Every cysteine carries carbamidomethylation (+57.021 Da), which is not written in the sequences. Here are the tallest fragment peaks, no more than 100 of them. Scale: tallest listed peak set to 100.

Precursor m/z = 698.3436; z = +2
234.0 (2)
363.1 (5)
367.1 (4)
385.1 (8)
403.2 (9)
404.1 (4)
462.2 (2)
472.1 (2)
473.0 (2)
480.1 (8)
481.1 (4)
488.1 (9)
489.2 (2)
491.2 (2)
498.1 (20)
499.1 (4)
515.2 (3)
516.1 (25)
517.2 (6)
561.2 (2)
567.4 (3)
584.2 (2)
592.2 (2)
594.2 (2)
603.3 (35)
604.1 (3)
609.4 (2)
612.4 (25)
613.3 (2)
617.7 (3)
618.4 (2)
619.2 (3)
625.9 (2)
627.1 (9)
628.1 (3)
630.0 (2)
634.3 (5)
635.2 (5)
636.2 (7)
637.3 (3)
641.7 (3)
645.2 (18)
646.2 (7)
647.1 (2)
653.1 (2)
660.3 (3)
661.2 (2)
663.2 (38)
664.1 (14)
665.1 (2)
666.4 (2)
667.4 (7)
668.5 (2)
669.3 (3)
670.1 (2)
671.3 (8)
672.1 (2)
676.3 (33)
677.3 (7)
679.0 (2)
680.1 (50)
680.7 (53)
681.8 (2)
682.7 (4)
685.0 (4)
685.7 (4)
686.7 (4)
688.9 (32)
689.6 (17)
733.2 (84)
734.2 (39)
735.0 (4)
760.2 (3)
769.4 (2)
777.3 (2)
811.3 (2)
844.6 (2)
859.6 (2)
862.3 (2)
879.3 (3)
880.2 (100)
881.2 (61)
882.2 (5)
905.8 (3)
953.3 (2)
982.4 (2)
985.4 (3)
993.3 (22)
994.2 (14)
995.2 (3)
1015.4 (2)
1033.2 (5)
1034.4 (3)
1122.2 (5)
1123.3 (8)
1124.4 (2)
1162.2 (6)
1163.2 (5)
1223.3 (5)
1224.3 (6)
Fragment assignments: 234.0 y2 | 363.1 y3 | 636.2 y5 | 733.2 y6 | 880.2 y7 | 993.3 y8 | 612.4 y10^2 | 403.2 b4 | 516.1 b5 | 663.2 b6 | 760.2 b7 | 619.2 y5-NH3 | 862.3 y7-H2O | 603.3 y10-H2O^2 | 385.1 b4-H2O | 498.1 b5-H2O | 645.2 b6-H2O | 1015.4 b9-H2O | 488.1 a5 | 635.2 a6 | 688.9 p-H2O^2 | 499.1 b5-H2O isotope | 517.2 b5 isotope | 637.3 y5 isotope | 646.2 b6-H2O isotope | 664.1 b6 isotope | 734.2 y6 isotope | 881.2 y7 isotope | 994.2 y8 isotope
Sequences that fit:
  ATTEIFPSWESK (0.99)
Theoretical neutral mass: 1394.6718 Da
Share of listed intensity explained: 61%
Bond coverage: 7 of 11
Species: Ceratopteris richardii
Observed mass: 1394.673 Da

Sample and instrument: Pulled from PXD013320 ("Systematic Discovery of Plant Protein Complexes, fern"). The sample material stems from Ceratopteris richardii. Enzyme: trypsin. Instrument of acquisition: Orbitrap Fusion. Low-resolution MS/MS; allow 0.5 m/z on fragment masses.